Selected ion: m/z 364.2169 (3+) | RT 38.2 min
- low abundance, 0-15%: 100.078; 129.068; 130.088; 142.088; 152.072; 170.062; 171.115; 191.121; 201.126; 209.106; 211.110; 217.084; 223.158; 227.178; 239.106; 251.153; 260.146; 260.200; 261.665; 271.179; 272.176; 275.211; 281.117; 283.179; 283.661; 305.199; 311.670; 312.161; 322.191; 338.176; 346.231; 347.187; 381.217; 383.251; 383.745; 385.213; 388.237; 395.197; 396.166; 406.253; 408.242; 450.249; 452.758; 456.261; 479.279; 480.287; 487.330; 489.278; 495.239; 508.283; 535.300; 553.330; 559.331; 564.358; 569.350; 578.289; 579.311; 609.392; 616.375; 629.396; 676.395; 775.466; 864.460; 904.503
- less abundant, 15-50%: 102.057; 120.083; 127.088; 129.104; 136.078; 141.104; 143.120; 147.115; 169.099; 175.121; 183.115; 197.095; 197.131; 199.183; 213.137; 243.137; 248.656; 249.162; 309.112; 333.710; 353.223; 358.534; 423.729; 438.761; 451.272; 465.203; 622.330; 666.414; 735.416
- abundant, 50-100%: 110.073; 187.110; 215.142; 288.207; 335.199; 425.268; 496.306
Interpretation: ILEISEMKK
Est. probability: 90%
Modified residues: none | Formula: C48H87N11O15S | Calculated mass: 1089.6104 Da | Precursor error: +16.9 ppm | Matched intensity: 15% | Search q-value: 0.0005 | Protein: DEAD/DEAH box helicase (RAK27_08325, A0AAW9K1C6) | Protein positions: 125-133 | Organism: Carnobacterium maltaromaticum | Order not fixed by the main ion series: none
Fragment assignments: 147.115 y1 +K | 275.211 y2 +K | 406.253 y3 +M | 535.300 y4 +E | 622.330 y5 +S | 311.670 y5(2+) | 735.416 y6 +I | 864.460 y7 +E | 489.278 y8(2+) +L | 227.178 b2 +IL | 129.104 y1-18 | 130.088 y1-17 | 423.729 y7-18(2+) | 199.183 a2 | 102.057 E immonium

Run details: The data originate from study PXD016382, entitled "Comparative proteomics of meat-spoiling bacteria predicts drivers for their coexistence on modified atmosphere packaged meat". Conditions of this sample: material: bacterial cells; medium: meat simulation medium; time: exponential growth phase. Proteins were subjected to digestion with trypsin. For these measurements the instrument was Q Exactive HF-X and fragmentation was done by HCD.